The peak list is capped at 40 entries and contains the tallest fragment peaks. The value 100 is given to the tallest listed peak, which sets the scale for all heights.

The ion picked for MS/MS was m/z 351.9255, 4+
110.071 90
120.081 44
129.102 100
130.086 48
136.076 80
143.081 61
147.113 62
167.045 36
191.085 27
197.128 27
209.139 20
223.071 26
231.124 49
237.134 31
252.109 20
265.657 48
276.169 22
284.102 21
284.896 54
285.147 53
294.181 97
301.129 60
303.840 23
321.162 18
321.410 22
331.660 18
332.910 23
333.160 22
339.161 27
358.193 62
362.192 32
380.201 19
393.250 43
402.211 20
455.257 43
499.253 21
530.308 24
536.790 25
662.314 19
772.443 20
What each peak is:
mz,ion
147.113,y1+
294.181,y2+
393.250,y3+
197.128,y3++
530.308,y4+
265.657,y4++
772.443,y6+
455.257,y7++
303.840,y7+++
536.790,y8++
358.193,y8+++
129.102,y1-H2O+
130.086,y1-NH3+
276.169,y2-H2O+
209.139,int. HV-CO
237.134,int. HV
252.109,int. HN
301.129,int. YH
380.201,int. HNK
110.071,imm. H
120.081,imm. F
136.076,imm. Y
Top hit: NSMYHNKHVFK
Match confidence: 0.99
Modified residues: none
Formula: C63H93N19O16S
Monoisotopic mass: 1403.6768 Da
Matched intensity: 65%
Bonds covered: 7 of 10
Species: Homo sapiens
Neutral mass: 1403.673 Da

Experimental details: Sample species: Homo sapiens. enzyme=trypsin. Fragmentation mode: HCD.